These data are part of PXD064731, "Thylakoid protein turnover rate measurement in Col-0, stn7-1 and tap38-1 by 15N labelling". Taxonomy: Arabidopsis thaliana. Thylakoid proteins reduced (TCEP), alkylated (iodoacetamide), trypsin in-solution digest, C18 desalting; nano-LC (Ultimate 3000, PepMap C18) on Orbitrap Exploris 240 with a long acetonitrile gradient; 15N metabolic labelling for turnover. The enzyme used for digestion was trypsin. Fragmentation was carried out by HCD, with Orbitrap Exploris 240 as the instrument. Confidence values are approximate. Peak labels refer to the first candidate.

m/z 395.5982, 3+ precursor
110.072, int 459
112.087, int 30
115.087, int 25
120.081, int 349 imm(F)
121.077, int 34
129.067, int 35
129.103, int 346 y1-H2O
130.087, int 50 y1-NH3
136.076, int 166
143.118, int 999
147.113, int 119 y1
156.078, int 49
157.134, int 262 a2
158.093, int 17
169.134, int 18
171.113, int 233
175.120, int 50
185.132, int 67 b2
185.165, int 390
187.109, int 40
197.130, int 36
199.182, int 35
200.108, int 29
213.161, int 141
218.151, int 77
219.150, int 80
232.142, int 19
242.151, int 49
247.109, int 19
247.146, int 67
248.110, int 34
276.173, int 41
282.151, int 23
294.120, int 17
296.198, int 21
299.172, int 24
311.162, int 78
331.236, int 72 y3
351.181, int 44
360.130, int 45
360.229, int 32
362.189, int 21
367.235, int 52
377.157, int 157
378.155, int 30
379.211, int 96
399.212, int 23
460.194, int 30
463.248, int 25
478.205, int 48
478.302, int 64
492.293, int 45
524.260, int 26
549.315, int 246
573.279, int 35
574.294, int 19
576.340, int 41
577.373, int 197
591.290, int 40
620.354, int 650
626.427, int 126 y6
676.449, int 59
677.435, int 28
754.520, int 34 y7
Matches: {"ALVFKPVVAIK": "98%"}
Modifications: none
Molecular formula: C59H101N13O12
Calculated monoisotopic mass: 1183.7693 Da
Mass error: +3.0 ppm
Share of listed intensity explained: 21%
Cleavages seen: 5 of 10
Neutral mass: 1183.773 Da
Order taken from the database: A1-L2, V3-F4, P6-V8, A9-I10
Probably mixed in: GIAGLFGR (2+), giving b2 171.113, y1 175.120, y2 232.142, b3 242.151, b4 299.172, y3 379.211, y4 492.293, y5 549.315, y6 620.354